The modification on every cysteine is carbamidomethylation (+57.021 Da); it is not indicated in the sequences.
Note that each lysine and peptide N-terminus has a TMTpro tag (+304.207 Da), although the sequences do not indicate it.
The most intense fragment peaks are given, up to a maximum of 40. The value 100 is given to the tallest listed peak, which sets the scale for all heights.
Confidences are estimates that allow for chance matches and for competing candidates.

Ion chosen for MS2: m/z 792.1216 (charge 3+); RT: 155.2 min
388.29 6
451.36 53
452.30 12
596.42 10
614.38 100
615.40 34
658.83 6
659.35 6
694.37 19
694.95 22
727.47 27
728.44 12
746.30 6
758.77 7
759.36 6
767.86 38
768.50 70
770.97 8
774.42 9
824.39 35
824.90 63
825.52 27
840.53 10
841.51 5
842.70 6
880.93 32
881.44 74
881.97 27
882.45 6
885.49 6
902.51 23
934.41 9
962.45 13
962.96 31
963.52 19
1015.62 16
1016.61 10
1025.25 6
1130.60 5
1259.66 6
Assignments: 451.36 = y1 | 614.38 = y2 | 727.47 = y3 | 840.53 = y4 | 902.51 = b6 | 1015.62 = b7 | 1130.60 = b8 | 1259.66 = b9 | 659.35 = b10 2+ | 694.37 = b11 2+ | 767.86 = b12 2+ | 824.90 = b13 2+ | 881.44 = b14 2+ | 962.96 = b15 2+ | 596.42 = y2-H2O | 885.49 = b6-NH3 | 452.30 = y1 13C | 615.40 = y2 13C | 728.44 = y3 13C | 841.51 = y4 13C | 1016.61 = b7 13C
Proposed peptide: LSANVLLDEGAM(+15.99)LLYK
Match confidence: high, 99%
Mods: oxidation on M12; Theoretical neutral mass: 2373.3475 Da; Precursor mass error: -1.9 ppm; Bond coverage: 10 of 15; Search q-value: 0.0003; Source protein: NACHT, LRR and PYD domains-containing protein 7 (NLRP7, Q8WX94); Precursor neutral mass: 2373.343 Da; Stretches of unproven order: L1-L6

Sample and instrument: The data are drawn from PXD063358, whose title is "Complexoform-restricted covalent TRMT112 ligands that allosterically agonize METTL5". Sample source (organism): Homo sapiens. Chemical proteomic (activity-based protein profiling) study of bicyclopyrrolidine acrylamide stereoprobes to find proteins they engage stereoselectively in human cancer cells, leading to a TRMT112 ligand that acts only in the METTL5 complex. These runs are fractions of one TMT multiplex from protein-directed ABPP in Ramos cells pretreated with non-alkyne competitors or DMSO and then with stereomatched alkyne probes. The sample: strain: Ramos; material: cells; extract: streptavidin enrichment of probe-labelled proteins (protein-directed ABPP); method: TMT multiplex, MS3, Orbitrap; multiplexed conditions: DMSO or competitors FWG-1A, FWG-1B, FWG-2A, FWG-2B (50 µM, 3 h) followed by alkyne probes FWG-3A, FWG-3B, FWG-4A, FWG-4B (10 µM, 1 h); fraction: 09. The enzyme used for digestion was trypsin. How were the ions fragmented? By CID. Fragment masses are of low resolution, good to about 0.5 m/z.